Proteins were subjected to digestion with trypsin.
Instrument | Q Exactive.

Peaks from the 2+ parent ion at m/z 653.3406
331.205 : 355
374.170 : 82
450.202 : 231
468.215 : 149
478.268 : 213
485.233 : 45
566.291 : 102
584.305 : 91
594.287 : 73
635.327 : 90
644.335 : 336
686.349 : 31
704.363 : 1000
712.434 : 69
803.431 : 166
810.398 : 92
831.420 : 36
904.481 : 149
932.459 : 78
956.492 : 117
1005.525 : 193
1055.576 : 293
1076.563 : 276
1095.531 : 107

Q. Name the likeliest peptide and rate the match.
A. {"QTATTVPEFPSK": "99%"}

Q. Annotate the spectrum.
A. 374.17 int(PEF) | 478.27 y4 | 485.23 b5-H2O | 584.31 b6-H2O | 644.34 p-H2O 2+ | 686.35 y6-H2O | 704.36 y6 | 803.43 y7 | 810.40 b8-H2O | 904.48 y8 | 1005.53 y9 | 1076.56 y10

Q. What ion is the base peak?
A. The annotation at m/z 704.363 is y6, which stands for the last 6 residues (PEFPSK), charge 1+.